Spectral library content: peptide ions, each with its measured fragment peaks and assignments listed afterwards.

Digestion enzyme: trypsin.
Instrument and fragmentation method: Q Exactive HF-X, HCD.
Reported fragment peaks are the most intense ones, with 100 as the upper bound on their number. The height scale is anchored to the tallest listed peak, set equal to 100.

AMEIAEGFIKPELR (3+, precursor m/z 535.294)
102.0567(23) imm E
104.0547(9) imm M
110.0729(6)
120.0826(40) imm F
127.0883(100)
129.0678(11)
129.1041(34)
130.0673(6)
130.0881(6)
134.0286(18)
136.0774(33)
147.0784(18)
147.1146(14)
155.0836(11)
157.0992(5)
157.1354(19)
159.0940(7)
170.0623(43)
173.0947(9)
173.1308(4)
175.0739(13)
175.0920(74) a2+
175.1201(28) y1+
185.1306(8)
187.0737(5)
197.1315(11)
199.1838(5)
201.0896(10)
201.1263(7)
203.0875(34) b2+
213.1052(8)
214.0854(11)
215.1417(30)
223.1112(5)
225.1266(5)
233.0981(4)
233.1676(5)
241.1006(8)
242.1529(5)
243.1364(11)
258.1123(7) internal AEG
261.0935(8)
267.1190(5)
275.1749(4)
288.2069(40) y2+
296.1643(6) internal EIA-H2O
299.0660(5)
300.9481(11)
314.1744(5) internal EIA
332.1310(13) b3+
338.1192(5)
385.7278(5)
402.2522(11)
403.2372(8)
405.1823(6) internal AEGF
417.6192(5)
418.2118(5)
437.2212(7)
480.2928(25) y8++
490.2724(5)
496.2313(6)
514.3049(40) y4+
515.3145(8)
517.7831(10)
518.2751(9)
531.2970(8)
532.3391(10)
532.8306(6)
533.2081(5)
544.8162(16) y9++
549.3218(6)
550.3063(18)
567.8510(6)
580.3353(49) y10++
590.2618(6)
608.3505(5)
624.2900(8)
624.8743(11)
636.8779(26) y11++
642.4031(24) y5+
673.3826(6)
681.8925(11)
687.3892(10)
692.3987(14) y12-H2O++
701.4039(33) y12++
708.9014(10)
717.4155(25)
737.3756(11)
755.4865(17) y6+
767.4238(5)
845.3760(5)
850.4700(8)
896.5111(5)
901.5287(9)
902.5521(11) y7+
937.4894(8)
959.5787(20) y8+
1034.5508(15)
1088.6292(9) y9+
1159.6617(10) y10+
Confidence: 99%

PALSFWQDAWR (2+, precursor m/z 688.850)
101.0727(1) imm Q
102.8259(4)
115.3903(2)
117.1040(15)
120.0825(6) imm F
127.9550(2)
129.1039(3)
136.0769(2)
141.1040(12) a2+
147.1144(2)
157.1357(3)
159.0936(1) imm W
169.0993(32) b2+
175.1211(9) y1+
183.1152(2)
185.1308(2)
185.1672(3)
194.0839(2)
199.1829(9)
200.1418(6)
201.1257(3)
211.1104(16)
213.1624(3)
214.1580(3)
215.1420(1)
217.1390(1)
227.1784(4)
228.1371(98)
229.1198(2)
232.1434(2)
242.1529(4)
244.1684(2)
249.1265(4)
254.1533(1)
256.1320(1)
260.1998(1)
272.1646(1)
274.1909(7)
277.1220(6)
282.1848(8) b3+
284.1997(1)
285.1594(2)
288.2062(1)
296.2001(2)
299.1754(2)
300.9341(3)
306.1841(1)
314.1552(1)
324.1955(2)
338.2108(1)
341.2224(52) a4+
342.2057(3)
351.2083(3) b4-H2O+
355.2401(3)
361.2029(1) y2+
369.2169(4) b4+
385.1878(2)
395.2336(2)
398.2460(2)
403.2350(1)
409.2859(2)
412.2605(1)
417.4132(1)
426.3131(3)
432.2407(5) y3+
443.2627(1)
446.2564(1)
454.3045(2)
488.2907(1)
498.2760(1) b5-H2O+
547.2703(3) y4+
550.3086(2)
591.3134(1)
631.3467(5)
664.3499(3)
675.3289(6) y5+
715.4453(6)
721.3712(20)
819.4076(1)
820.3890(1)
821.3818(2)
828.5279(2)
861.4101(13) y6+
868.4415(16)
899.5673(1)
908.4349(3)
920.4589(3)
925.4635(100)
966.4741(2)
986.5993(3)
1008.4800(9) y7+
1021.5223(1)
1034.5299(2)
1038.5490(52)
1095.5139(18) y8+
1099.6809(1)
1151.6344(58)
1208.5979(10) y9+
1262.6639(3)
1279.6385(6) y10+
Confidence: 99%

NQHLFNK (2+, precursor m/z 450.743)
101.0726(27) imm Q
101.1089(3) imm K
102.0566(7)
110.0729(28) imm H
120.0825(32) imm F
129.0677(18)
129.1040(100) y1-H2O+
130.0881(36) y1-NH3+
136.0776(10)
143.1197(16)
147.1147(51) y1+
150.0681(3)
156.0787(6)
159.0928(3)
161.0945(4)
169.0994(3)
171.1147(6)
175.1215(12)
187.1101(5)
189.0896(4)
197.1306(3)
201.1262(3)
207.1152(3)
209.0942(7)
215.1051(6)
223.1581(4)
224.1179(3)
226.1215(27)
227.1213(3)
234.1488(5)
235.0855(5)
244.1324(11) y2-NH3+
251.1525(8)
252.1110(13)
257.1640(3)
258.1472(8)
260.2006(3)
261.1594(23) y2+
262.1220(3)
275.1747(6)
304.1629(8)
306.6705(4)
310.1788(3)
329.6911(11) y5++
333.1816(3)
334.1850(4)
335.1413(3)
335.1873(10)
352.1766(29) a3+
357.2045(8)
360.6820(3)
363.1460(4) b3-NH3+
365.1973(10)
369.1964(3)
369.6865(9)
373.1913(3)
378.1997(7)
380.1712(32) b3+
386.7133(14)
390.2043(4)
391.2149(4)
398.2266(3) internal HLF
408.2291(23) y3+
416.2673(5)
422.2330(5)
432.2012(4)
433.2366(10)
433.7250(4)
442.2305(13) parent-NH3++
448.2373(6)
465.2625(20) a4+
476.2321(7) b4-NH3+
486.2802(4)
493.2579(33) b4+
512.2672(5) internal HLFN
513.2541(3)
519.2486(3)
521.3144(20) y4+
532.3170(3)
569.2604(3)
595.3047(4)
603.3538(8)
606.2805(16)
607.3146(12)
609.2946(3)
612.3346(5) a5+
615.3214(4)
623.3050(5) b5-NH3+
632.3493(7)
640.3342(16) b5+
658.3755(13) y5+
708.3330(6)
714.3900(4)
726.3696(3)
731.4167(4)
737.3699(5)
738.3538(4)
754.3712(7) b6+
755.3635(12)
772.4143(9)
Confidence: 98%